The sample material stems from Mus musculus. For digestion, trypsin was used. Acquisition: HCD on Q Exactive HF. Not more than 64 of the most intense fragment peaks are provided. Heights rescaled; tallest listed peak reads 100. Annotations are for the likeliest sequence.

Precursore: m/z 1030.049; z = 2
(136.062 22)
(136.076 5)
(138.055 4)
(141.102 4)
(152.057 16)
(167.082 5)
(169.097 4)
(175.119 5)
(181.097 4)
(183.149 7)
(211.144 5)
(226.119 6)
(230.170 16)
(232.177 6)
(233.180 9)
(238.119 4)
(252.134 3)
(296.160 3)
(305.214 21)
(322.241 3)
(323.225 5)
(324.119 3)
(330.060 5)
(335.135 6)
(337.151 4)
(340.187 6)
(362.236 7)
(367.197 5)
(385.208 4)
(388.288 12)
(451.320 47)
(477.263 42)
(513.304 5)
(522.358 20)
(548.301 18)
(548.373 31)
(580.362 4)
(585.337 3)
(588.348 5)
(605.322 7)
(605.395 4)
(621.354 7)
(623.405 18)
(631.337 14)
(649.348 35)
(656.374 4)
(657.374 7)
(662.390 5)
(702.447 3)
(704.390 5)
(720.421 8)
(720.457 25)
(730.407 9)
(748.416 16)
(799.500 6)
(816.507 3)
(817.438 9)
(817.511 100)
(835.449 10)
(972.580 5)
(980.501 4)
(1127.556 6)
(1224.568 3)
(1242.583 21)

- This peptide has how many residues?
  14 residues long.

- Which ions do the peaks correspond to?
  y1 +K(+304.21) at 451.320 | y2 +A at 522.358 | y3 +T at 623.405 | y4 +P at 720.457 | y5 +P at 817.511 | b1 +(+304.21)-G at 362.236 | b2 +D at 477.263 | b3 +A at 548.301 | b4 +T at 649.348 | b5 +V at 748.416 | b6 +S at 835.449 | b8 +YE at 1127.556 | b9 +D at 1242.583 | y3-18 at 605.395 | y4-18 at 702.447 | y5-18 at 799.500 | b4-18 at 631.337 | b5-18 at 730.407 | b6-18 at 817.438 | b7-18 at 980.501 | b9-18 at 1224.568 | a4 at 621.354 | a5 at 720.421 | internal PPT at 296.160 | internal PPTA at 367.197 | immonium Y at 136.076 | tag ion at 305.214

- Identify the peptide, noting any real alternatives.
  (+304.21)-GDATVSYEDPPTAK(+304.21)
Estimated probability: 99%
Lower-ranked matches: none close

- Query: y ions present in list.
  y1, y2, y3, y4 and y5.

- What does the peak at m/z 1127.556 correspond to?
  mz=1127.556; ion=b8; description=the first 8 residues (GDATVSYE), charge 1+

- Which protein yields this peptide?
  RNA-binding protein EWS (Ewsr1, Q61545), residues 410 to 423.